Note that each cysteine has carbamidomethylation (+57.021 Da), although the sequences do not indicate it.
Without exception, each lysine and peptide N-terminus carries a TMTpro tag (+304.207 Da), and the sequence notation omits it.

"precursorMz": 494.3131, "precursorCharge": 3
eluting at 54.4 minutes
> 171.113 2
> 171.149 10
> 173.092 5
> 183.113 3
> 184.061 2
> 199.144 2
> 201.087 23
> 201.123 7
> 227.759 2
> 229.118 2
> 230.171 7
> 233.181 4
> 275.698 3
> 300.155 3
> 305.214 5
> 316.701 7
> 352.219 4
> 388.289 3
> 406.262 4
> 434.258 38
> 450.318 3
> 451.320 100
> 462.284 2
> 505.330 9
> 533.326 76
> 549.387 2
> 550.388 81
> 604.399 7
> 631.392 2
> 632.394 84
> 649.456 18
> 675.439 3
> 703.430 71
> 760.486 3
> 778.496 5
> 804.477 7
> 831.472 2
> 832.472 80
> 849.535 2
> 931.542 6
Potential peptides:
1) EVVAEVVK [0.99]
Calculated mass: 1479.9158 Da; Error: +1.1 ppm; Bond coverage: 7 of 7; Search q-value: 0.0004; Organism: Homo sapiens; Measured neutral mass: 1479.917 Da; Stretches of unproven order: none
Explained peaks:
> 171.113 2 (internal-VA)
> 171.149 10 (internal-VV-CO)
> 173.092 5 (internal-AE-CO)
> 183.113 3 (?)
> 184.061 2 (?)
> 199.144 2 (internal-VV)
> 201.087 23 (internal-AE)
> 201.123 7 (internal-EV-CO)
> 227.759 2 (?)
> 229.118 2 (internal-EV)
> 230.171 7 (?)
> 233.181 4 (?)
> 275.698 3 (y2²⁺)
> 300.155 3 (internal-VAE)
> 305.214 5 (intact tag)
> 316.701 7 (?)
> 352.219 4 (?)
> 388.289 3 (?)
> 406.262 4 (a1)
> 434.258 38 (b1)
> 450.318 3 (?)
> 451.320 100 (y1)
> 462.284 2 (?)
> 505.330 9 (a2)
> 533.326 76 (b2)
> 549.387 2 (?)
> 550.388 81 (y2)
> 604.399 7 (a3)
> 631.392 2 (?)
> 632.394 84 (b3)
> 649.456 18 (y3)
> 675.439 3 (a4)
> 703.430 71 (b4)
> 760.486 3 (y4-H2O)
> 778.496 5 (y4)
> 804.477 7 (a5)
> 831.472 2 (?)
> 832.472 80 (b5)
> 849.535 2 (y5)
> 931.542 6 (b6)

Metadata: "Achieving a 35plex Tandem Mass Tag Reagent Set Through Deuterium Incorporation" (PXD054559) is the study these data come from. The sample was sourced from Homo sapiens. The digest was prepared with trypsin. The experiment used HCD for fragmentation.